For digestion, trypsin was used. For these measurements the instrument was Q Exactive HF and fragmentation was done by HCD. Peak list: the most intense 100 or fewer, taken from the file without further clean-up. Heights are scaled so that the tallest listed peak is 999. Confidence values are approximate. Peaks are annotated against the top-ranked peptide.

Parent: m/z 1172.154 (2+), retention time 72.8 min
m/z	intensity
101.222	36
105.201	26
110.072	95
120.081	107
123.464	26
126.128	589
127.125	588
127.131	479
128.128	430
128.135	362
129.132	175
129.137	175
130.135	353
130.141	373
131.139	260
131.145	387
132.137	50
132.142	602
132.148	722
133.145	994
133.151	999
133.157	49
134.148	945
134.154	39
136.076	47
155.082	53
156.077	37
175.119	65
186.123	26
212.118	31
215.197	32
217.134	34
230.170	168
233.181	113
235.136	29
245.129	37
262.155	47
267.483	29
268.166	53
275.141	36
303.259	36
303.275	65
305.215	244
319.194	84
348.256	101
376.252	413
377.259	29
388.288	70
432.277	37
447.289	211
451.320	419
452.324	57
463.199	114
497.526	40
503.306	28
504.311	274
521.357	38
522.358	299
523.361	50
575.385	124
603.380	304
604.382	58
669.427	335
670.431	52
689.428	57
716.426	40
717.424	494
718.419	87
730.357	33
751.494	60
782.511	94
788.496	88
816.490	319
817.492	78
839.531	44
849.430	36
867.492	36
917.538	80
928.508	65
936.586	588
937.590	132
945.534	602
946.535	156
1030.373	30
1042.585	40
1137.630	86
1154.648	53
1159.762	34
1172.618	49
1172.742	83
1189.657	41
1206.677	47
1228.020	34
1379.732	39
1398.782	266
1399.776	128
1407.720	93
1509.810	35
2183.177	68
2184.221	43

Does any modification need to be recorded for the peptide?
Yes. On the peptide: a TMTpro tag on the N-terminus, dioxidation on W10 and a TMTpro tag on K16.

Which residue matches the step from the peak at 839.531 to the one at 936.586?
The gap equals 97.055 and corresponds to proline (P), which has a residue mass of 97.053.

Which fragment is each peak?
451.32 -> y1, 522.36 -> y2, 669.43 -> y3, 782.51 -> y4, 839.53 -> y5, 936.59 -> y6, 1154.65 -> y7, 1398.78 -> y9, 376.25 -> b1, 447.29 -> b2, 504.31 -> b3, 603.38 -> b4, 717.42 -> b5, 816.49 -> b6, 945.53 -> b7, 1042.59 -> b8, 1189.66 -> b9, 1407.72 -> b10, 1137.63 -> y7-NH3, 1509.81 -> y10-H2O, 928.51 -> b7-NH3, 348.26 -> a1, 575.39 -> a4, 689.43 -> a5, 788.50 -> a6, 917.54 -> a7, 1379.73 -> a10, 155.08 -> internal PG, 217.13 -> internal PF-CO, 245.13 -> internal PF, 268.17 -> internal PGL, 463.20 -> internal PFW[Dioxidation], 730.36 -> internal PFW[Dioxidation]PGL, 120.08 -> immonium F, 305.22 -> tag ion, 126.13 -> tag reporter, 127.13 -> tag reporter, 127.13 -> tag reporter, 128.13 -> tag reporter, 128.14 -> tag reporter, 129.13 -> tag reporter, 129.14 -> tag reporter, 130.14 -> tag reporter, 130.14 -> tag reporter, 131.14 -> tag reporter, 131.15 -> tag reporter, 132.14 -> tag reporter, 132.14 -> tag reporter, 132.15 -> tag reporter, 133.15 -> tag reporter, 133.15 -> tag reporter, 133.16 -> tag reporter, 134.15 -> tag reporter, 134.15 -> tag reporter, 377.26 -> b1 13C, 452.32 -> y1 13C, 523.36 -> y2 13C, 604.38 -> b4 13C, 670.43 -> y3 13C, 817.49 -> b6 13C, 937.59 -> y6 13C, 946.54 -> b7 13C, 1399.78 -> y9 13C

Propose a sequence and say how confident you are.
[TMTpro]-AAGVNVEPFW[Dioxidation]PGLFAK[TMTpro]
Estimated confidence: highly likely

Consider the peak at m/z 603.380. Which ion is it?
m/z 603.380 is due to b4, that is, the first 4 residues (AAGV), charge 1+.

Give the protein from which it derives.
Large ribosomal subunit protein P1 (RPLP1, P05386), residues 34 to 49.

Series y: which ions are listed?
y1, y2, y3, y4, y5, y6, y7 and y9.

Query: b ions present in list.
b1, b2, b3, b4, b5, b6, b7, b8, b9 and b10.